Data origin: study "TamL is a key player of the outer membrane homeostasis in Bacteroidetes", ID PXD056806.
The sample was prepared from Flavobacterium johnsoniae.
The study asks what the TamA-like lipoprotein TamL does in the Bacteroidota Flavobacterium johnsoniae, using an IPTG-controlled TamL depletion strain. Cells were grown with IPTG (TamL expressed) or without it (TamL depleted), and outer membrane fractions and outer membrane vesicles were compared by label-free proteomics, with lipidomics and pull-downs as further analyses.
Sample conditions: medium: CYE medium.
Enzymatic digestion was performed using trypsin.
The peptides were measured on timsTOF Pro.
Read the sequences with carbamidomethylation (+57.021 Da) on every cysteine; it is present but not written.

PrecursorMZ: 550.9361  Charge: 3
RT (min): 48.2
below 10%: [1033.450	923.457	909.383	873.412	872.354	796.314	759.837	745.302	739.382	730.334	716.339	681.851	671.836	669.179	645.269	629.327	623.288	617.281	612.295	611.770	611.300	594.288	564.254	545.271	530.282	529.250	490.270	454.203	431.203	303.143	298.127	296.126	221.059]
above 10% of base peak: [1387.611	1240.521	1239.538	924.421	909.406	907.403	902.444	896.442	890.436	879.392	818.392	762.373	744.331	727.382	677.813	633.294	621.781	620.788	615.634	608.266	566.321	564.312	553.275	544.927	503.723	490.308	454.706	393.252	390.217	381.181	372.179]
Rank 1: QYRPTDYYGNFVK [0.90]
PTMs: none; Chemical formula: C77H107N19O22; Monoisotopic mass: 1649.7838 Da; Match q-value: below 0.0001; Protein's organism: Flavobacterium johnsoniae
Identified fragments: {"393.252": "y3", "564.312": "y5", "727.382": "y6", "890.436": "y7", "381.181": "b6(2+)", "924.421": "b7", "490.270": "y4-NH3", "873.412": "y7-NH3", "671.836": "y11-NH3(2+)", "431.203": "b3-NH3", "744.331": "b6-NH3", "372.179": "b6-H2O(2+)", "907.403": "b7-NH3", "454.203": "b7-NH3(2+)", "564.254": "b9-NH3(2+)", "1240.521": "b10-H2O", "1387.611": "b11-H2O", "544.927": "parent-H2O(3+)"}